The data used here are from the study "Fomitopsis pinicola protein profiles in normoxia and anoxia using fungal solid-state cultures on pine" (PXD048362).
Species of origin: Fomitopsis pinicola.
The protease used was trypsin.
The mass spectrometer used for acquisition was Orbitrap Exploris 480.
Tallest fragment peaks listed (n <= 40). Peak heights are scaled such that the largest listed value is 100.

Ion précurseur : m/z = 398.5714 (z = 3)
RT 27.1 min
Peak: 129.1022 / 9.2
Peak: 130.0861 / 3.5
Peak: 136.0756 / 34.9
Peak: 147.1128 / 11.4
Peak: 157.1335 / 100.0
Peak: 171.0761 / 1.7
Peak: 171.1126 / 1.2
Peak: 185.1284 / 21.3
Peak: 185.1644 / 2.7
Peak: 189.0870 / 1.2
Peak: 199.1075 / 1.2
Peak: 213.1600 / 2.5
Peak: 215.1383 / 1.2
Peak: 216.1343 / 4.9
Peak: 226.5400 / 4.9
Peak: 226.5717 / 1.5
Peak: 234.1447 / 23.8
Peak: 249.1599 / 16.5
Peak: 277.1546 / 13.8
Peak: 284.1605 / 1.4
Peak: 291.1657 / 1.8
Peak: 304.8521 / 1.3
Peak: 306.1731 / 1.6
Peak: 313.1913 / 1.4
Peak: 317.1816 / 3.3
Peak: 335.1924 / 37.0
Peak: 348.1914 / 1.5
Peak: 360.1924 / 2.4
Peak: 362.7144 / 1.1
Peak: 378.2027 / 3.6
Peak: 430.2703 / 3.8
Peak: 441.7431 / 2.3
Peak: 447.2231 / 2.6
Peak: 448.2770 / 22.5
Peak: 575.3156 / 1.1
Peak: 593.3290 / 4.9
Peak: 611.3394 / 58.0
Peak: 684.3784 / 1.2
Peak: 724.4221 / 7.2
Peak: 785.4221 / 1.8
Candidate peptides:
- VLVPTSTHIAR - strong
Molecular formula: C53H92N16O15; Error: -0.4 ppm; Bond coverage: 4 of 10; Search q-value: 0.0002; Order taken from the database: V1-L2, S6-R11
Annotated peaks: 185.1644 is a2, 213.1600 is b2, 441.7431 is y8 2+, 785.4221 is y7, 684.3784 is y6
Probably co-isolated: ALYLTSK, charge 2, m/z 398.23; its peaks: 147.1128 is y1, 185.1284 is b2, 234.1447 is y2, 335.1924 is y3, 348.1914 is b3, 448.2770 is y4, 611.3394 is y5, 724.4221 is y6